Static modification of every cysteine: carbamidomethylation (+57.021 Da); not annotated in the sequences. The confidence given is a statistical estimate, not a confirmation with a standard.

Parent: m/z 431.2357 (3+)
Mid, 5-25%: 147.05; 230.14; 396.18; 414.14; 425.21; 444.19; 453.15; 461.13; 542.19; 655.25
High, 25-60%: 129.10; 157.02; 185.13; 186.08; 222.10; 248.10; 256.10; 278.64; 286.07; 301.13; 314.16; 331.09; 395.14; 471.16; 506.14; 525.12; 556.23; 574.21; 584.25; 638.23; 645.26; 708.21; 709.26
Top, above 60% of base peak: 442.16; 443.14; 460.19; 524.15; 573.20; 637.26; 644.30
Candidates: {"GKDGILALEM[Oxidation]TK": 0.99}
Modifications: oxidation on M10
Chemical formula: C55H98N14O19S
Theoretical neutral mass: 1290.6853 Da
Mass error: -0.1 ppm
Intensity explained: 46%
Cleavages seen: 9 of 11
Protein: 5-methyltetrahydropteroyltriglutamate--homocysteine methyltransferase (metE, Q117R7)
Protein positions: 99-110
Residues whose order the peaks leave open: G1-K2, G4-I5
Fragment ions: 147.05 [y1], 248.10 [y2], 395.14 [y3], 524.15 [y4], 637.26 [y5], 708.21 [y6], 186.08 [b2], 301.13 [b3], 471.16 [b5], 584.25 [b6], 655.25 [b7], 573.20 [b11++], 230.14 [y2-H2O], 453.15 [b5-H2O], 425.21 [prec-H2O+++], 525.12 [y4 iso1], 638.23 [y5 iso1], 709.26 [y6 iso1]

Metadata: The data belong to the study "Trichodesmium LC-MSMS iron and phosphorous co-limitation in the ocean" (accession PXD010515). Derived from Trichodesmium erythraeum IMS101. Proteins extracted, embedded in polyacrylamide tube gel, reduced, alkylated, trypsin digested, peptides extracted; label-free LC-MS/MS on Orbitrap Fusion. The proteins had been digested by trypsin. Mass spectrometer used: Orbitrap Fusion. Fragments were measured at unit resolution, so match them within 0.5 m/z.